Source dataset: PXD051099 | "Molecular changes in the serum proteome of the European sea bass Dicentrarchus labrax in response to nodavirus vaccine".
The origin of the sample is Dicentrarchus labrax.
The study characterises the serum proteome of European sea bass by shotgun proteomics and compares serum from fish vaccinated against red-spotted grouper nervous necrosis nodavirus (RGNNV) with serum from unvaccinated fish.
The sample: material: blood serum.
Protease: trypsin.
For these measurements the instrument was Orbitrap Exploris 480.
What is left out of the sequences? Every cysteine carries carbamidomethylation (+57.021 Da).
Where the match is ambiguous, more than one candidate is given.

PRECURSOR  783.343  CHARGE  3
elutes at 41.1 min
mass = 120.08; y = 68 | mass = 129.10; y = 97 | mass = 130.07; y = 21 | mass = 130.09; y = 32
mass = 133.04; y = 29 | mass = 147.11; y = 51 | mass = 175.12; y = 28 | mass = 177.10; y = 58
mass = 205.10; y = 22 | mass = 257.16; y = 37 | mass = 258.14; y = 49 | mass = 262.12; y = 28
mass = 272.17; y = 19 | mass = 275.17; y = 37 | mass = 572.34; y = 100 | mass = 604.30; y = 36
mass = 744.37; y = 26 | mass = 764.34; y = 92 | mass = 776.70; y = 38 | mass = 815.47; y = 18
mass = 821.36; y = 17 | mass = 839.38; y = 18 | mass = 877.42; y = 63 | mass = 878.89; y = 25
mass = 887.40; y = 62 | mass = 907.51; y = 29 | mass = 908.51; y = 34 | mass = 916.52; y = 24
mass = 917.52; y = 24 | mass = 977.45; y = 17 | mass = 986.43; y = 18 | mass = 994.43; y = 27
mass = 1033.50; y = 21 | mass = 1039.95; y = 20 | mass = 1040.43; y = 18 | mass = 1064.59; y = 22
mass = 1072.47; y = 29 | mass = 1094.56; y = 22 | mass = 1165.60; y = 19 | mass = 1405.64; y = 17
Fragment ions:
175.12 → y1
604.30 → y5
764.34 → y6
877.42 → y7
1033.50 → y9
1405.64 → y13
994.43 → y18(2+)
1072.47 → y20(2+)
205.10 → b2
262.12 → b3
257.16 → y2-NH3
177.10 → a2
120.08 → imm(F)
133.04 → imm(C(cam))
Possible sequences:
- GFGVNNCGHGEDAGVICSENVR - 90%
Mods: only the fixed ones
Chemical formula: C94H146N32O35S2
Monoisotopic mass: 2347.0070 Da
Backbone bonds with an ion: 9 of 21
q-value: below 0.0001
Protein: Soluble scavenger receptor cysteine-rich domain-containing protein SSC5D (LOC127367859, A0A8C4EB76)
Location: 117-138
Species: Dicentrarchus labrax
Residues the ladder does not order: G1-F2, N5-H9, G10-A13, G14-V15, S18-V21